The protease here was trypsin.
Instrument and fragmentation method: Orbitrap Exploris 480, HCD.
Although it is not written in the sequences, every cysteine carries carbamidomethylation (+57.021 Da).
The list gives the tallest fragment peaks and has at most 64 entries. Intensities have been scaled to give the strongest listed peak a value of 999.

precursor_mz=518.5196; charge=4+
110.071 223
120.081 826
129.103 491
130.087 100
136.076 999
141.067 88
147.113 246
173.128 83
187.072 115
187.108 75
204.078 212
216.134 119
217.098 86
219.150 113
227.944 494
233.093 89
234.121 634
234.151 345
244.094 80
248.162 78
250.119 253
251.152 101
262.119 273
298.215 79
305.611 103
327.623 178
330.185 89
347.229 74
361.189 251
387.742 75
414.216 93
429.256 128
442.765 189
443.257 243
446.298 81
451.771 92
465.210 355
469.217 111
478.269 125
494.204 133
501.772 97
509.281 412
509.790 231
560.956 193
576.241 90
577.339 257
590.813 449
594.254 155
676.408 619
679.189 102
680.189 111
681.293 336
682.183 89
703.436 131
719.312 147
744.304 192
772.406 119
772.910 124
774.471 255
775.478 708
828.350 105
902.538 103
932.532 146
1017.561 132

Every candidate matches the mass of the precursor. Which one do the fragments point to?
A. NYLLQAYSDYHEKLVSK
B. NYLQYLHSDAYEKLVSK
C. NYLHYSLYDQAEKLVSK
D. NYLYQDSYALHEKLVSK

Option C. Matches (b and y ions) = 4 for A, 4 for B, 12 for C and 4 for D.

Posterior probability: 99%
Assignments: 136.08 imm(Y); 129.10 y1-H2O; 590.81 y10^2+; 509.28 y9^2+; 774.47 y7; 250.12 a2; 147.11 y1; 443.26 y8-NH3^2+; 110.07 imm(H); 560.96 y14^3+; 442.77 y8-H2O^2+; 1017.56 y9; 703.44 y6; 772.91 y13^2+ 13C; 772.41 y13^2+; 216.13 y2-H2O; 902.54 y8; 130.09 y1-NH3; 414.22 internal YLH; 451.77 y8^2+; 446.30 y4; 387.74 y7^2+
Probable second peptide in the scan: NFVVVMVTK (2+), giving 248.16 y2; 262.12 b2; 347.23 y3; 361.19 b3; 478.27 y4; 577.34 y5; 676.41 y6; 775.48 y7